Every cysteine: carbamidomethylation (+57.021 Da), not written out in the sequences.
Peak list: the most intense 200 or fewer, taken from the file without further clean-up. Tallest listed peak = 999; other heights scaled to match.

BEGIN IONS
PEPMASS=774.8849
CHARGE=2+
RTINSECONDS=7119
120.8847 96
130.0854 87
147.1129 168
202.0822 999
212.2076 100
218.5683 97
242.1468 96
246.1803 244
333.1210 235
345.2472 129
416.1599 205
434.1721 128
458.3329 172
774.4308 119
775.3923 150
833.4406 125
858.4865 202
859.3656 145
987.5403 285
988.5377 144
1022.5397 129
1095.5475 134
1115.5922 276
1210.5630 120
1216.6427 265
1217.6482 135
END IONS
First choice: SNMTQEEAEALVVK (99%)
Mods: none | Error: +3.3 ppm | Explained intensity: 74% | Bond coverage: 9 of 13 | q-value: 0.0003 | From protein: Proteasome subunit beta (LOC112294957, A0A2K1J1D8) | Neutral mass: 1547.755 Da | Residues whose order the peaks leave open: S1-N2, E7-A10
Interpreted peaks: 147.1129 [y1], 246.1803 [y2], 345.2472 [y3], 458.3329 [y4], 858.4865 [y8], 987.5403 [y9], 1115.5922 [y10], 1216.6427 [y11], 202.0822 [b2], 333.1210 [b3], 434.1721 [b4], 130.0854 [y1-NH3], 416.1599 [b4-H2O], 988.5377 [y9 isotope], 1217.6482 [y11 isotope]

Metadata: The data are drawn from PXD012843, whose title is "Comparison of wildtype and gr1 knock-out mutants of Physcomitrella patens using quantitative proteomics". The sample material stems from Physcomitrium patens. The study asks how loss of the plastid/mitochondrial glutathione reductase GR1 affects the moss proteome and redox balance. Wild-type background (redox sensor line) and gr1 knockout protonema were metabolically labelled with 15N and mixed, under low light or after 1 h of high light, with one label swap per light condition. Sample details: material: protonema; treatment: high light; time: 1 h; mixed genotypes: wild type background (plastid roGFP2 sensor line) and gr1 knockout. Cleaved with trypsin. Measured on Q Exactive (HCD).